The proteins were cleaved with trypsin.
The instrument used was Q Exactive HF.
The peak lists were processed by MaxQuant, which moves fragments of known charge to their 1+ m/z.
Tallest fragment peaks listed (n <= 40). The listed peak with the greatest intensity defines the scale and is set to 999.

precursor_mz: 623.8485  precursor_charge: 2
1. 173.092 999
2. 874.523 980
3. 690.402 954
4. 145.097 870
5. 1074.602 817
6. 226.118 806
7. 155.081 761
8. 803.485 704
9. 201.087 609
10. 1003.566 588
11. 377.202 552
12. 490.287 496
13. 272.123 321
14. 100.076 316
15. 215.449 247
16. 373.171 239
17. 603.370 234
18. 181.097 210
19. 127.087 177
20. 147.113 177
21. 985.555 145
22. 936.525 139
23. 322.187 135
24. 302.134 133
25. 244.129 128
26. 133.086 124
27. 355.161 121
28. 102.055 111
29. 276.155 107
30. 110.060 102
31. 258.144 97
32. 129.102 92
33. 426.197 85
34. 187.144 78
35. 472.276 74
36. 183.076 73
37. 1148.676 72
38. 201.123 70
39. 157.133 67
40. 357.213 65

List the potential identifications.
ATAEALSILTEK (almost certain, 99%)

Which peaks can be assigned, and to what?
imm(E) (102.055); y(1)-H2O (129.102); a(2) (145.097); y(1) (147.113); b(2)-H2O (155.081); b(2) (173.092); int AE-H2O (183.076); int AE (201.087); int LS (201.123); b(3)-H2O (226.118); b(3) (244.129); y(2)-H2O (258.144); int AEA (272.123); y(2) (276.155); int TAE (302.134); b(4)-H2O (355.161); b(4) (373.171); y(3) (377.202); b(5)-H2O (426.197); y(4)-H2O (472.276); y(4) (490.287); y(5) (603.370); y(6) (690.402); y(7) (803.485); y(8) (874.523); y(9)-H2O (985.555); y(9) (1003.566); y(10) (1074.602)

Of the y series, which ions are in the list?
y1, y2, y3, y4, y5, y6, y7, y8, y9 and y10.

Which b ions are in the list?
b2, b3 and b4.